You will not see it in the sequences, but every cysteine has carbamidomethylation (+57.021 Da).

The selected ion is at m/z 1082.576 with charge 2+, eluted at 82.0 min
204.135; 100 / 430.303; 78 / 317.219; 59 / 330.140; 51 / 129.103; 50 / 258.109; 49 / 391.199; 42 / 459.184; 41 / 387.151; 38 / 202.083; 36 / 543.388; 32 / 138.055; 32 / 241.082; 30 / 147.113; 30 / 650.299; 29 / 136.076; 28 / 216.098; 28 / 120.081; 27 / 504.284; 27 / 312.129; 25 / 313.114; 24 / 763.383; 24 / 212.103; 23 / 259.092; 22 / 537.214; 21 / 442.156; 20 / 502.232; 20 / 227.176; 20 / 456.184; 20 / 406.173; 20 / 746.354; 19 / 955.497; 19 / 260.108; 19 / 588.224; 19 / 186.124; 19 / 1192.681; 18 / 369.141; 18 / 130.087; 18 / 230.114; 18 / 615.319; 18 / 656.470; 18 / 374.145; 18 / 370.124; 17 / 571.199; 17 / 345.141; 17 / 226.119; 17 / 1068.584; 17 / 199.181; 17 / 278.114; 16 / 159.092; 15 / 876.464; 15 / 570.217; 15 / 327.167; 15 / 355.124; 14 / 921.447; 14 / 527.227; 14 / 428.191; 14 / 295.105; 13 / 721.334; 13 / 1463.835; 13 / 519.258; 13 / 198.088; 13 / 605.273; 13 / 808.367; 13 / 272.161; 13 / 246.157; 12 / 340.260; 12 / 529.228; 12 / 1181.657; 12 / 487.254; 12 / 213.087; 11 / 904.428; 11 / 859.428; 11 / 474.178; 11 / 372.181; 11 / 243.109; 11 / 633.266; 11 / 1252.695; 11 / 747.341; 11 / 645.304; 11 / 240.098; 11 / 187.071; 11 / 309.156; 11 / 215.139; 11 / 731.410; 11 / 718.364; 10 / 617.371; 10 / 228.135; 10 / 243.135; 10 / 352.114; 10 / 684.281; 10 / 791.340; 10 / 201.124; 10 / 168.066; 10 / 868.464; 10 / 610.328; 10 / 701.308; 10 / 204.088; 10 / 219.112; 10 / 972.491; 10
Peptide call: NSQEELSAIMQNYLILLGK (almost certain)
Mods: none | Elemental formula: C95H158N24O31S | Theoretical neutral mass: 2163.1246 Da | Intensity explained: 48% | Cleavages seen: 12 of 18 | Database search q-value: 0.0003
Labelled peaks: y2 = 204.135, y4 = 430.303, y3 = 317.219, b3 = 330.140, y1-H2O = 129.103, internal-NYL = 391.199, b4 = 459.184, internal-QEE = 387.151, b2 = 202.083, y5 = 543.388, y1 = 147.113, immonium Y = 136.076, internal-NYLI = 504.284, b3-H2O = 312.129, b3-NH3 = 313.114, internal-MQNY = 537.214, b4-NH3 = 442.156, internal-QNY = 406.173, b5 = 588.224, y2-H2O = 186.124, y10 = 1192.681, internal-QEE-H2O = 369.141, y1-NH3 = 130.087, y6 = 656.470, b5-NH3 = 571.199, internal-SQE = 345.141, b5-H2O = 570.217, y13 = 1463.835, internal-QNYL = 519.258, internal-LSA = 272.161, internal-LIL = 340.260, b6-NH3 = 684.281, b6 = 701.308

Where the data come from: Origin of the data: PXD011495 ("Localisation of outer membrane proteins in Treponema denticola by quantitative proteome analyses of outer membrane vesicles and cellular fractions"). Sample source (organism): Treponema denticola ATCC 35405. The sample: strain: ATCC 35405. The digesting enzyme was trypsin. Instrument: Q Exactive (fragmentation by HCD).